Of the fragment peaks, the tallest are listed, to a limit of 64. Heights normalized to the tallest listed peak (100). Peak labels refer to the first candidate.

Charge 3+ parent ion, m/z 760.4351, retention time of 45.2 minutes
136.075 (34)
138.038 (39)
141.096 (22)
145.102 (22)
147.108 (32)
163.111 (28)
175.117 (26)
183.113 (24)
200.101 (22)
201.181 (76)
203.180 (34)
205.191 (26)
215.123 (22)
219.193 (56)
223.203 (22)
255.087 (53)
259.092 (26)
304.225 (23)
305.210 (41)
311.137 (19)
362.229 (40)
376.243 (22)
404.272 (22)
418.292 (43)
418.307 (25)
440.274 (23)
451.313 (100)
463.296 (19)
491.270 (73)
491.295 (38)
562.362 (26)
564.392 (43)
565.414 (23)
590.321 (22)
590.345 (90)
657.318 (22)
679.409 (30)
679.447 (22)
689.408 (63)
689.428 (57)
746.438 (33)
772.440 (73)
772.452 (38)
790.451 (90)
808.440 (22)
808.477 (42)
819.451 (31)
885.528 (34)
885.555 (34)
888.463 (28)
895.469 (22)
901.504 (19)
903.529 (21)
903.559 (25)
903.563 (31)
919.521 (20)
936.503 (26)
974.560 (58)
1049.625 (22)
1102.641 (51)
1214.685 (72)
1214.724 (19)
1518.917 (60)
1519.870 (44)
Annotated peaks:
y1 +K(itraq8)	451.313
y2 +L	564.392
y4 +ED	808.477
y6 +LQ	1049.625
b1 +(itraq8)-G	362.229
b2 +E	491.270
b3 +V	590.345
b4 +V	689.408
b5 +T	790.451
b6 +L	903.559
b7 +A	974.560
b8 +Q	1102.641
y5-NH3	919.521
b5-H2O	772.452
b6-H2O	885.528
cleaved tag	305.210
Peptide: (itraq8)-GEVVTLAQQLQEDLK(itraq8) (prob. 99%)
Molecular formula: C86[13C]14H171N25[15N]2O32
Error: -7.0 ppm
Residues whose order the peaks leave open: L10-Q11, E12-D13

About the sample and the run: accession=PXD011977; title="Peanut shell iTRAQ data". The sample was taken from Arachis hypogaea. The sample: run type: fraction series; material: shell; extract: high-pH reversed-phase peptide fraction; itraq channels: mixed treatment conditions. Peptides were produced with trypsin as the protease. Measurements were performed with TripleTOF 5600 as the instrument.